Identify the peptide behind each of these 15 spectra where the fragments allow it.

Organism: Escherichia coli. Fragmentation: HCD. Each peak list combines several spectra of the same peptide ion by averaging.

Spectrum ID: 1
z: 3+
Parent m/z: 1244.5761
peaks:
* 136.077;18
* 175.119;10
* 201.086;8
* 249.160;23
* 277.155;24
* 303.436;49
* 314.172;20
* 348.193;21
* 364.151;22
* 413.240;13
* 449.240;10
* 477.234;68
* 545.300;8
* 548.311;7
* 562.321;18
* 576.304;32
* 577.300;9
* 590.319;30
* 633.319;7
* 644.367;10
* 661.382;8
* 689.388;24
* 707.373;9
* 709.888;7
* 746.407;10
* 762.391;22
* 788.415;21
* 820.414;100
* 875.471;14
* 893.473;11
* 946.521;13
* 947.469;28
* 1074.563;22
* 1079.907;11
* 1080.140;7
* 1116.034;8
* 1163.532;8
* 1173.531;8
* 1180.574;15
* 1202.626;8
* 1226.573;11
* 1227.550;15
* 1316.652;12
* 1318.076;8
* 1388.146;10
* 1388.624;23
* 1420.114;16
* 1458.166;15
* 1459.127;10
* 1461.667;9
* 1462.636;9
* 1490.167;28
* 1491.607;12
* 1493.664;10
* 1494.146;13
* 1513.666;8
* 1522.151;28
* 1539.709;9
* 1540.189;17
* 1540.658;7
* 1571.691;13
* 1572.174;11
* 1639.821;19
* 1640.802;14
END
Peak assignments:
mz,ion
136.077,immonium Y
175.119,y1
201.086,internal AE
249.160,a2
277.155,b2
314.172,internal AEL
348.193,b3
364.151,internal YAE
413.240,internal AELV
449.240,a4
477.234,b4
562.321,a5
590.319,b5
661.382,a6
689.388,b6
746.407,b7
762.391,y7
788.415,y17-CH4SO 2+
820.414,y17 2+
875.471,y8
893.473,b8
946.521,y9
1074.563,y11
1173.531,y23 2+
1202.626,y13
1316.652,y14
1318.076,y26 2+
1420.114,y28 2+
1461.667,y29-CH4SO 2+
1490.167,y30-CH4SO 2+
1493.664,y29 2+
1494.146,y29 2+ M+1
1513.666,y30-NH3 2+
1522.151,y30 2+
1539.709,y31-CH4SO 2+
1540.189,y31-CH4SO 2+ M+1
1571.691,y31 2+
1572.174,y31 2+ M+1
1639.821,y17
1640.802,y17 M+1
Top candidate: IYAELVGFGM(+15.99)SSDAYHM(+15.99)TSPPENGAGAALAM(+15.99)ANALR
Match probability: 0.90
Chemical formula: C160H247N43O54S3 | Explained intensity: 70% | Bond coverage: 17 of 35 | Taxon: Escherichia coli | Order not shown by the fragments: I1-Y2, G9-M10, S11-D13, A14-S19, P20-E22, G24-A25, G26-A27, A30-L35

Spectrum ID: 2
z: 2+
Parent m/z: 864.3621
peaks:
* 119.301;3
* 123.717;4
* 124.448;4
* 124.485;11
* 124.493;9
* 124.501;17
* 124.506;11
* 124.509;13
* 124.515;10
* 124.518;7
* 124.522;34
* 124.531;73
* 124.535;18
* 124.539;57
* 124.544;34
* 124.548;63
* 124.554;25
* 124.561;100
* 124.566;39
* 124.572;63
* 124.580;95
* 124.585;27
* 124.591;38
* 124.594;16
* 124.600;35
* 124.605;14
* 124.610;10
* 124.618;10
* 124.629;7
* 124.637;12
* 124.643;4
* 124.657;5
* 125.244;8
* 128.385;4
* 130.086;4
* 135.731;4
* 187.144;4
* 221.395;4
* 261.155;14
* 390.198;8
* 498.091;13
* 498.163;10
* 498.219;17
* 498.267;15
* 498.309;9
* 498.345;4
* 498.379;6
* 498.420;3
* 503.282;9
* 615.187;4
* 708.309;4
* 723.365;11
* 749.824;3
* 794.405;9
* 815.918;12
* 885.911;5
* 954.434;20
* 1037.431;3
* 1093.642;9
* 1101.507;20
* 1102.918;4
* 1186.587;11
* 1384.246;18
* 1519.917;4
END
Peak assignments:
mz,ion
130.086,y1-NH3
187.144,a2
261.155,y3
390.198,y4
503.282,y5
708.309,y13-H3PO4 2+
723.365,y7
794.405,y8
954.434,y9
1101.507,y10
Top candidate: ITS(+79.97)NMFC(+57.02)AGYLEGGK
Match probability: 0.55
Close rivals: IT(+79.97)SNMFC(+57.02)AGYLEGGK, 0.35
Same sequence; the site is what is uncertain.

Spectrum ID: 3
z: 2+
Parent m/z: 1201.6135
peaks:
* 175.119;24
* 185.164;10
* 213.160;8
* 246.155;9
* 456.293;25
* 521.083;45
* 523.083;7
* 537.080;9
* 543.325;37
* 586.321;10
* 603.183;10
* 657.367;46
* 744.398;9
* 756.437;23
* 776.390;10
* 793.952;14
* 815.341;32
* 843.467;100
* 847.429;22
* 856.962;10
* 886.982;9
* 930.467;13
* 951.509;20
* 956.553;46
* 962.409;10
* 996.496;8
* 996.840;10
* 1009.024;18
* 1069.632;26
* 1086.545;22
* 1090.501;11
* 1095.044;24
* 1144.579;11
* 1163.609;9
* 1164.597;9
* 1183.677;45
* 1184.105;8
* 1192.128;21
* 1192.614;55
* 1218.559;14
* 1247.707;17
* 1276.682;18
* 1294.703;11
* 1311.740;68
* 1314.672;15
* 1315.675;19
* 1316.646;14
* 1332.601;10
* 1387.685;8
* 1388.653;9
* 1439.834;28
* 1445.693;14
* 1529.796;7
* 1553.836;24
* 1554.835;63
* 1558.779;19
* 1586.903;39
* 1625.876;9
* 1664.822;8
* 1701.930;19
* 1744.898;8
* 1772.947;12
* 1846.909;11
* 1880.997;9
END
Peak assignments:
mz,ion
175.119,y1
185.164,a2
213.160,b2
246.155,y2
456.293,y4
543.325,y5
657.367,y6
756.437,y7
815.341,b8
843.467,y8
956.553,y9
962.409,b9
1069.632,y10
1090.501,b10
1192.614,prec-H2O 2+
1218.559,b11
1294.703,y12-H2O
Top candidate: IVGDDEADFKQN(+0.98)LISVNSPIAR
Match probability: 0.98
Chemical formula: C104H168N28O37 | Explained intensity: 37% | Bond coverage: 14 of 21 | Taxon: Escherichia coli | Order not shown by the fragments: I1-V2, G3-D8, P19-I20

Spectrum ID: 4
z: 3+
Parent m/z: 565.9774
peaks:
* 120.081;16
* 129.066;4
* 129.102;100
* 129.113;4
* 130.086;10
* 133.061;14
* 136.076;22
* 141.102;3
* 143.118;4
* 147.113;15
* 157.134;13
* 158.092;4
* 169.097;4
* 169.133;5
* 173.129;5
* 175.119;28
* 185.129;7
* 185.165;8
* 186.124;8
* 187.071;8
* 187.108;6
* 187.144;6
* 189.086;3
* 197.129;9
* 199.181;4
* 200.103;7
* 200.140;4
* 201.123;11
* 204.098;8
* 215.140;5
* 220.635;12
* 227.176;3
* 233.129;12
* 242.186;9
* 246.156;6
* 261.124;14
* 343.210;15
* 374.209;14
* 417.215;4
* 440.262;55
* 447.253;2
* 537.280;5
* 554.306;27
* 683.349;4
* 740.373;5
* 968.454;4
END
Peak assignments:
mz,ion
129.113,immonium R
136.076,immonium Y
158.092,y1-NH3
175.119,y1
220.635,y4 2+
242.186,b2
246.156,y2
343.210,y3
374.209,internal PYL
440.262,y4
537.280,y5-NH3
554.306,y5
968.454,y9
Top candidate: IKPYLLNN(+0.98)GQNPPAR
Match probability: 0.50
Close rivals: IKPYLLNNGQN(+0.98)PPAR, 0.30; IKPYLLN(+0.98)NGQNPPAR, 0.15
Same sequence; the site is what is uncertain.
Taxon: Escherichia coli

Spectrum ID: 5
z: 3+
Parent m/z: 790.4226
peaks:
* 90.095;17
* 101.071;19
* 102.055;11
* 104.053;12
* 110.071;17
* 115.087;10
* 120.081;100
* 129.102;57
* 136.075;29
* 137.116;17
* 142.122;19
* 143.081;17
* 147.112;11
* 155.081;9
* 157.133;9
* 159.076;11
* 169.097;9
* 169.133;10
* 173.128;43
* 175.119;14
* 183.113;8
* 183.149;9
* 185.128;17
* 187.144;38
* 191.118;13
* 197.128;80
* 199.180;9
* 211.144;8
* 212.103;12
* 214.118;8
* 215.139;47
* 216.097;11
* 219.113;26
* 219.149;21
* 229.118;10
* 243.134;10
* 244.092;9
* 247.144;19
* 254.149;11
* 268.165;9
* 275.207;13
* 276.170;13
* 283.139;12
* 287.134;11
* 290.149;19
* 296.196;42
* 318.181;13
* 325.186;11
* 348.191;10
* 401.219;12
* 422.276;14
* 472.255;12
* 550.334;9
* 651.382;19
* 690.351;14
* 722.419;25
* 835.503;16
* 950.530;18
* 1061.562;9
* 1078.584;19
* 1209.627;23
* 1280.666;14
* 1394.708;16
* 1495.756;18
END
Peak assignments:
mz,ion
101.071,immonium Q
104.053,immonium M
115.087,internal AA-CO
120.081,immonium F
129.102,y1-H2O
143.081,internal AA
147.112,y1
157.133,internal IA-CO
159.076,internal AS
185.128,internal IA
187.144,a2
191.118,internal FA-CO
197.128,b2-H2O
214.118,internal AAA
215.139,b2
216.097,internal TN
219.113,internal FA
219.149,internal VF-CO
229.118,internal DI
244.092,internal QD
247.144,internal VF
275.207,y2
276.170,internal FK
287.134,internal TNA
290.149,internal FAA
296.196,b3-H2O
318.181,internal VFA
348.191,internal TVF
422.276,y3
550.334,y4
651.382,y5
722.419,y6
835.503,y7
950.530,y8
1061.562,y9-NH3
1078.584,y9
1209.627,y10
1280.666,y11
1394.708,y12
1495.756,y13
Top candidate: ITVFAAASLTNAMQDIATQFKK
Match probability: 0.99
Chemical formula: C106H173N27O32S | Explained intensity: 72% | Bond coverage: 14 of 21 | Taxon: Escherichia coli | Order not shown by the fragments: I1-T2, V3-L9

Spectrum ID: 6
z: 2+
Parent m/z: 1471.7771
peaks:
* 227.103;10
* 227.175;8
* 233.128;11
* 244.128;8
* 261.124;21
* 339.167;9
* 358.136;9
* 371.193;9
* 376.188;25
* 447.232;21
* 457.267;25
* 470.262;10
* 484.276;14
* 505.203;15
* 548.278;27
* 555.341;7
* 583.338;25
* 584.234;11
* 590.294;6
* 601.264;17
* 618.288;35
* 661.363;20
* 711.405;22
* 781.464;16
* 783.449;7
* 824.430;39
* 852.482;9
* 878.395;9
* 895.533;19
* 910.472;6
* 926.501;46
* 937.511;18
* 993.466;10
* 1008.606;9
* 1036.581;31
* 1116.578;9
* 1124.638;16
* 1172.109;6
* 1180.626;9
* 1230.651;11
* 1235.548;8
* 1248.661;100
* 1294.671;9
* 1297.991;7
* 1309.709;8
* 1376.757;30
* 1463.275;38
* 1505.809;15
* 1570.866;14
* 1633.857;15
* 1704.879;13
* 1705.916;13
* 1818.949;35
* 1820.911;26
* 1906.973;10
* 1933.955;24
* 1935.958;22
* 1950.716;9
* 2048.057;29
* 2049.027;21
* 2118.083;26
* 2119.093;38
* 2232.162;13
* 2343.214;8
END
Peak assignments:
mz,ion
227.175,b2
371.193,internal LEQ
447.232,y5
470.262,internal LEQV
484.276,b4
548.278,y6
583.338,b5
661.363,y7
711.405,b6
824.430,y8
895.533,b8
910.472,y17 2+
937.511,y9
1008.606,b9
1036.581,y10
1116.578,y21 2+
1172.109,y22-NH3 2+
1180.626,y22 2+
1230.651,y12-H2O
1248.661,y12
1309.709,b12
1376.757,y13
1463.275,prec-NH3 2+
1505.809,y14
1633.857,y15
1704.879,y16
1906.973,b17
2048.057,y19
2049.027,y19 M+1
2232.162,y21
2343.214,y22-NH3
Top candidate: ILEQVQLALDN(+0.98)AQEKPDVIYLTGGSAR
Match probability: 0.99
Chemical formula: C129H212N34O44 | Explained intensity: 52% | Bond coverage: 18 of 26 | Taxon: Escherichia coli | Order not shown by the fragments: E3-Q4, L7-A8, P16-D17, G23-R27

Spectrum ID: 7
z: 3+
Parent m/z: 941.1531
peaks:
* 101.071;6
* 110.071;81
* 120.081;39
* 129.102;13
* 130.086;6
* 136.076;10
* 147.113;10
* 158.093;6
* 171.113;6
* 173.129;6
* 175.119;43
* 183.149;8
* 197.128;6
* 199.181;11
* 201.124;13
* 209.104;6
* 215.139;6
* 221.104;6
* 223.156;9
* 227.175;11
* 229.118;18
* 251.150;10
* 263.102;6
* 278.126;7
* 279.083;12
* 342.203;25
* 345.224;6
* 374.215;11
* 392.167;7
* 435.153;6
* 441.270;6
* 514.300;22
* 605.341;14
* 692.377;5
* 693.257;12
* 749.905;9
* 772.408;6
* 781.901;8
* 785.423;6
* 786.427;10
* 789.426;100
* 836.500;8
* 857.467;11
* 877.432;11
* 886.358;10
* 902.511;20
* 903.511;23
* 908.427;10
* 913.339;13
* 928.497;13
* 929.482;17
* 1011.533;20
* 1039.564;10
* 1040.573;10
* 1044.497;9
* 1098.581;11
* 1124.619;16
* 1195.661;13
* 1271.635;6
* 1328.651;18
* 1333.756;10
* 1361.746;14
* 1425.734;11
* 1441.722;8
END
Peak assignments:
mz,ion
101.071,immonium Q
110.071,immonium H
158.093,y1-NH3
175.119,y1
199.181,a2
227.175,b2
374.215,y4
781.901,b13 2+
786.427,y8
836.500,b7
857.467,y9
928.497,y10
1011.533,y11-CH4SO
1124.619,y12-CH4SO
1195.661,y13-CH4SO
1361.746,b12-CH4SO
1425.734,b12
Top candidate: ILLQRPDIM(+15.99)EAEHALM(+15.99)AANANIGAAR
Match probability: 0.90
Chemical formula: C119H201N37O38S2 | Explained intensity: 33% | Bond coverage: 9 of 25 | Taxon: Escherichia coli | Order not shown by the fragments: L3-D7, I8-E12, A14-M16, N19-I22, G23-A25

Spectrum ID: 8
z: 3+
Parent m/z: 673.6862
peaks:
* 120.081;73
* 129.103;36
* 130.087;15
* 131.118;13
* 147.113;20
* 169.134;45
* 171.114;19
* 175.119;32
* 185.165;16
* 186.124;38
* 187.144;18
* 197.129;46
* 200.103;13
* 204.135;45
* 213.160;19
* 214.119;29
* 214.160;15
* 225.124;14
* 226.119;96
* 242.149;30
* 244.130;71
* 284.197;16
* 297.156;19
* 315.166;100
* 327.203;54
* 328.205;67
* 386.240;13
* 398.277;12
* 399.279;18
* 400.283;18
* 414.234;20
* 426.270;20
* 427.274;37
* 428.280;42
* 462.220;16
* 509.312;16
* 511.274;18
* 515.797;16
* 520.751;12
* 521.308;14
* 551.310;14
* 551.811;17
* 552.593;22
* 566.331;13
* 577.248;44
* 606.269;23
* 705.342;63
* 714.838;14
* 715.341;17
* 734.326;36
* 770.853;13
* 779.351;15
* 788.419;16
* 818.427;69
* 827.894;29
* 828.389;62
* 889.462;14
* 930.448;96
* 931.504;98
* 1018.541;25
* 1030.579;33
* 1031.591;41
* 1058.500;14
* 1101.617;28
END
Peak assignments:
mz,ion
175.119,y1
225.124,b2-NH3
242.149,b2
520.751,y9-H2O 2+
566.331,b5
606.269,y5
734.326,y6
889.462,y16 2+
930.448,y8
1058.500,y9
Top candidate: IQPVQPVAQQPVQMENGR
Match probability: 0.90
Chemical formula: C86H143N27O27S | Explained intensity: 14% | Bond coverage: 7 of 17 | Taxon: Escherichia coli | Order not shown by the fragments: I1-Q2, P3-Q5, P6-Q9, P11-V12, M14-G17

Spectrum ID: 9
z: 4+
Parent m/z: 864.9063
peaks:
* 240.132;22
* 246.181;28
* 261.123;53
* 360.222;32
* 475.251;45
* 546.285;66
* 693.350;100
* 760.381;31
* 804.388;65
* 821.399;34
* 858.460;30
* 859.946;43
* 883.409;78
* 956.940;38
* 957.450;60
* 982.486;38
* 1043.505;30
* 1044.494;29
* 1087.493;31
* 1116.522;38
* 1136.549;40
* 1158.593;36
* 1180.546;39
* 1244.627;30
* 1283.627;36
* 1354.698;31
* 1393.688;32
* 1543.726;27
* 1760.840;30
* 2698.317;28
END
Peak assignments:
mz,ion
246.181,y2
261.123,internal PY
360.222,y3
475.251,y4
546.285,y5
693.350,y6
760.381,b6
804.388,y7-NH3
821.399,y7
957.450,b16 2+
1043.505,b8
1044.494,b8 M+1
1087.493,b18 2+
1136.549,y10
1180.546,b9
1283.627,y11
1393.688,b11
1543.726,y13
Top candidate: IFDRNNPWHNVN(+0.98)GSNFPYFDSLQFADNVK
Match probability: 0.75
Close rivals: IFDRNNPWHNVNGSN(+0.98)FPYFDSLQFADNVK, 0.10
Same sequence; the site is what is uncertain.
Taxon: Escherichia coli

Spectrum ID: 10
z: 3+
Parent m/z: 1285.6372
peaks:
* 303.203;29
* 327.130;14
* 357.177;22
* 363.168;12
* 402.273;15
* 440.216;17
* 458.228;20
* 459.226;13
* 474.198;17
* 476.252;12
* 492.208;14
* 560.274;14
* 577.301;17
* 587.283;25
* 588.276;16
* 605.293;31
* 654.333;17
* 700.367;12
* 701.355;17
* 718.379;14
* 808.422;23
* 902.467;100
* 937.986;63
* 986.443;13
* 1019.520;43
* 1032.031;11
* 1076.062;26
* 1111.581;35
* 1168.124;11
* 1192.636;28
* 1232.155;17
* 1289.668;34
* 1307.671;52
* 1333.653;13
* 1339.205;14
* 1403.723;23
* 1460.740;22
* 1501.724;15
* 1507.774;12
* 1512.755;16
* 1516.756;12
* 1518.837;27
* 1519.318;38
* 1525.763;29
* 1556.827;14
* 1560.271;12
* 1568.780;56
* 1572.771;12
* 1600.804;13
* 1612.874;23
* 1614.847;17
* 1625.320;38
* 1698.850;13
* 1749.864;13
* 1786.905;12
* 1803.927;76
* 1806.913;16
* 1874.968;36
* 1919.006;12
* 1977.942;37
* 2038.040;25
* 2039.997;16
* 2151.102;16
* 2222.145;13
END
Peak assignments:
mz,ion
303.203,y3
357.177,b3
363.168,internal NTF
402.273,y4
440.216,b4-H2O
458.228,b4
459.226,b4 M+1
476.252,internal NTFL
492.208,internal ENTF
577.301,a5
587.283,b5-H2O
588.276,b5-NH3
605.293,b5
654.333,y11 2+
700.367,b6-H2O
701.355,b6-NH3
718.379,b6
808.422,y7
902.467,y16 2+
937.986,y17 2+
1019.520,y18 2+
1076.062,y19 2+
1111.581,y20 2+
1168.124,y21 2+
1192.636,y10
1232.155,y22 2+
1289.668,y23 2+
1307.671,y11
1339.205,y24 2+
1403.723,y25 2+
1507.774,y13
1516.756,y27-H2O 2+
1525.763,y27 2+
1560.271,y28-H2O 2+
1572.771,b28-NH3 2+
1749.864,y31 2+
1786.905,y16-NH3
1803.927,y16
1806.913,y32 2+
1874.968,y17
2038.040,y18
2151.102,y19
2222.145,y20
Top candidate: IENTFLSEDQ(+0.98)VDQLALYAPQATVN(+0.98)RIDNYEVVGK
Match probability: 0.95
Chemical formula: C170H264N42O60 | Explained intensity: 71% | Bond coverage: 22 of 33 | Taxon: Escherichia coli | Order not shown by the fragments: I1-E2, E8-D9, P19-A21, T22-V23, R25-D27, N28-E30, V32-K34

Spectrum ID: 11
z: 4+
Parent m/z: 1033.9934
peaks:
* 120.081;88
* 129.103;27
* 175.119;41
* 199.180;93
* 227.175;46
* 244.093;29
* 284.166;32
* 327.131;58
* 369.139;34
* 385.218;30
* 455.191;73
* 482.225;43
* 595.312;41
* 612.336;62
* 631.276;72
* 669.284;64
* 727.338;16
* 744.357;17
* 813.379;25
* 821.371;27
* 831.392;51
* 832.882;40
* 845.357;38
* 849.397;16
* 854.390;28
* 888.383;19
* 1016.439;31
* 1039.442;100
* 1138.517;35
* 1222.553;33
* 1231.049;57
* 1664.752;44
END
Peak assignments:
mz,ion
120.081,immonium F
129.103,y1-H2O
199.180,a2
227.175,b2
244.093,internal DQ
284.166,y2
327.131,internal PND
369.139,internal HC(+57.02)A
385.218,y3
455.191,internal PNDQ
482.225,y4-H2O
595.312,b6-NH3
612.336,b6
669.284,internal PNDQVD
832.882,y15 2+
845.357,y7
888.383,y16-NH3 2+
1039.442,y9
1138.517,y10
1222.553,y22-NH3 2+
1231.049,y22 2+
1664.752,y15
Top candidate: IINN(+0.98)GVPESSFTLSIVPNDQVDQPDSQVVGHC(+57.02)ANDTHK
Match probability: 0.50
Close rivals: IIN(+0.98)NGVPESSFTLSIVPNDQVDQPDSQVVGHC(+57.02)ANDTHK, 0.10
Same sequence; the site is what is uncertain.

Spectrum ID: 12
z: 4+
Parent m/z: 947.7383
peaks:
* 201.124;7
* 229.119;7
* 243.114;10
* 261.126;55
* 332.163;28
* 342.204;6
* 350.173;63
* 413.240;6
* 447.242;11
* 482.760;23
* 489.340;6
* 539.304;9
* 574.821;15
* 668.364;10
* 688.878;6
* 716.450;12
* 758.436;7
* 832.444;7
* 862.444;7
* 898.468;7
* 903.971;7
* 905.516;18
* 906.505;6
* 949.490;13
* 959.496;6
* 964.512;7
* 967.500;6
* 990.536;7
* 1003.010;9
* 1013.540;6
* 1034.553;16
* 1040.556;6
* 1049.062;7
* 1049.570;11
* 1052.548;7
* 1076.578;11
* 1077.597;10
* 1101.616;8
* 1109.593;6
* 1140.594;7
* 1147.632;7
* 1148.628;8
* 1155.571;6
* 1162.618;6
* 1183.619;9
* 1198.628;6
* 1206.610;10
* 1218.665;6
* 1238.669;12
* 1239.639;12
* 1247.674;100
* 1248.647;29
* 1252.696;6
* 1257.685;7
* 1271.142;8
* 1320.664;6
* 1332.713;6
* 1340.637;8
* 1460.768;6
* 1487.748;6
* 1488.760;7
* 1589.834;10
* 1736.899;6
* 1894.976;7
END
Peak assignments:
mz,ion
413.240,internal IAVE
447.242,b7 2+
482.760,b8 2+
539.304,b9 2+
574.821,b10 2+
668.364,b5
688.878,b12 2+
716.450,y6
898.468,y15 2+
964.512,b8
990.536,y17 2+
1076.578,y19 2+
1077.597,b9
1148.628,b10
1206.610,y21 2+
1271.142,y22 2+
1320.664,y23 2+
1488.760,y12
Top candidate: IRHNFPQAIAVEMEATAIAHVC(+57.02)HN(+0.98)FNVPFVVVR
Match probability: 0.80
Close rivals: IRHNFPQAIAVEMEATAIAHVC(+57.02)HNFN(+0.98)VPFVVVR, 0.05
Same sequence; the site is what is uncertain.
Taxon: Escherichia coli

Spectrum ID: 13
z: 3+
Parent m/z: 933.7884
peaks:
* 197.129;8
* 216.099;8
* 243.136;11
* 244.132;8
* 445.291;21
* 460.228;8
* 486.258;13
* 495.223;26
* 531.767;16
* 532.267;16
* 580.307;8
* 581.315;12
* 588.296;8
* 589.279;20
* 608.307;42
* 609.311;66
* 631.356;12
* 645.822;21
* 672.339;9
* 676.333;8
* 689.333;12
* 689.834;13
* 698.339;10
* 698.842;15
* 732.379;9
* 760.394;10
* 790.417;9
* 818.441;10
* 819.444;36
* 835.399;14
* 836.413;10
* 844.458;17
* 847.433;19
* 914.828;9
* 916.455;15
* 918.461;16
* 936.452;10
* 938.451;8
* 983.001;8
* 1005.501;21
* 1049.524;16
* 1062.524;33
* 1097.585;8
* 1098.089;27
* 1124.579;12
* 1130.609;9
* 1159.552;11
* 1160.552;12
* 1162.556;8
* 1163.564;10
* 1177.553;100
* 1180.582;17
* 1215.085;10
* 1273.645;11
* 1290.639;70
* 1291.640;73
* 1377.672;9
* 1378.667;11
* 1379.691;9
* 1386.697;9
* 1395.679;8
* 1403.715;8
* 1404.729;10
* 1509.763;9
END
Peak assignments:
mz,ion
216.099,internal GSA
243.136,b2
244.132,internal KD
445.291,y4
486.258,b4
531.767,y11 2+
532.267,y11 2+ M+1
589.279,y12 2+
631.356,y6
645.822,y13 2+
672.339,b5
689.834,b11-H2O 2+
698.842,b11 2+
760.394,y7
835.399,b6
836.413,b6 M+1
847.433,y8
918.461,y9
936.452,b7
983.001,y19 2+
1005.501,y10
1049.524,b8
1062.524,y11
1159.552,y12-H2O
1160.552,y12-H2O M+1
1162.556,b9-H2O
1163.564,b9-NH3
1177.553,y12
1180.582,b9
1215.085,y22 2+
1290.639,y13
1291.640,y13 M+1
1386.697,y14-NH3
1403.715,y14
1404.729,y14 M+1
Top candidate: IEKDWYTLMN(+0.98)TIIN(+0.98)GSASEADAARK
Match probability: 0.99
Chemical formula: C121H191N31O43S | Explained intensity: 61% | Bond coverage: 18 of 24 | Taxon: Escherichia coli | Order not shown by the fragments: I1-E2, N10-T11, A20-D21, A22-K25

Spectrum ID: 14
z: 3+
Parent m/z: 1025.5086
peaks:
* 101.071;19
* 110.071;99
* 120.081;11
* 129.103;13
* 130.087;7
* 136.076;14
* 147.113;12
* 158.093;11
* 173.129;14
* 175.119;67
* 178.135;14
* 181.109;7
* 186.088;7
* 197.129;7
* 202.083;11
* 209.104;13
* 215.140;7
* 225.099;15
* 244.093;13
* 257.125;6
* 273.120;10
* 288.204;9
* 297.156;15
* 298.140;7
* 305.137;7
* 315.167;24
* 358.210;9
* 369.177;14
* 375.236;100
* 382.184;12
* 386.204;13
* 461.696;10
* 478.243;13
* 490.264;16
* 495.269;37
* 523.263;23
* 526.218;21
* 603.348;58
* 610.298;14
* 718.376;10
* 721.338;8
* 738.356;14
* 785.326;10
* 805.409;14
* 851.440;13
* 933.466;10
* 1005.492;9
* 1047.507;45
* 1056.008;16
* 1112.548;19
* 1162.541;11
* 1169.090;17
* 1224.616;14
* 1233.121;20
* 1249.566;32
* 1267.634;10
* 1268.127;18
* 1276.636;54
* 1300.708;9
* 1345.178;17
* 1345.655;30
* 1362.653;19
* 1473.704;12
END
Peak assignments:
mz,ion
101.071,immonium Q
110.071,immonium H
158.093,y1-NH3
173.129,a2
175.119,y1
181.109,internal AH-CO
186.088,internal NA
197.129,internal LT-H2O
202.083,internal SN
209.104,internal AH
215.140,internal LT
225.099,internal HS
257.125,internal QQ
273.120,internal SNA
288.204,y2
297.156,b3-H2O
298.140,b3-NH3
315.167,b3
358.210,y3-NH3
369.177,b4-NH3
375.236,y3
386.204,b4
490.264,y4
495.269,a5
523.263,b5
603.348,y5
610.298,b6
718.376,y6
738.356,b7
805.409,y7
851.440,b8
933.466,y8
1047.507,y9
1056.008,y18 2+
1112.548,y19 2+
1169.090,y20 2+
1224.616,y21-NH3 2+
1233.121,y21 2+
1267.634,y22-H2O 2+
1268.127,y22-NH3 2+
1276.636,y22 2+
Top candidate: ISNAHSQLLTQLQQQLSDNQSDIDSLR and a sodium ion in place of a proton (+21.982 Da), position not fixed by the fragments
Match probability: 0.99
Taxon: Escherichia coli

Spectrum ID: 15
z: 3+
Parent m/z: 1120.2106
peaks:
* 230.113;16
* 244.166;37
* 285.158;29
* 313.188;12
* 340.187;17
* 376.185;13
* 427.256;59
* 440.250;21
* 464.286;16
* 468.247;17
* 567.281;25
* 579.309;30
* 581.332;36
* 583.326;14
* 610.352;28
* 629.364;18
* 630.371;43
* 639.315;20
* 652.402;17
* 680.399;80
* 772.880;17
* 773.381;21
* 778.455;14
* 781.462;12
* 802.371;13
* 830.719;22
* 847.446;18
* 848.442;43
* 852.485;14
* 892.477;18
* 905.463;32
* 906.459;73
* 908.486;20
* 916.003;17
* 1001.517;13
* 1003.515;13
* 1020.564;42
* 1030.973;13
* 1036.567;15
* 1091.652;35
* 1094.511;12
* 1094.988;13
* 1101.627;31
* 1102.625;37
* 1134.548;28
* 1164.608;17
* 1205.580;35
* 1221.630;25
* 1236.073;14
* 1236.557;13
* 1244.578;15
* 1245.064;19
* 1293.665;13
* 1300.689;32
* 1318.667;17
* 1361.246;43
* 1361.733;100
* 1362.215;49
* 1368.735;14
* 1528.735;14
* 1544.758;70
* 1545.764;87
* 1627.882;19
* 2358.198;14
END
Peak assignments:
mz,ion
464.286,y4
468.247,y9 2+
579.309,y5
847.446,y8-NH3
1036.567,y10
1164.608,y12
1221.630,y13
Top candidate: ITIGGQEAYLTSDGN(+0.98)LTTN(+0.98)DAGGATAATLDGLFK
Match probability: 0.60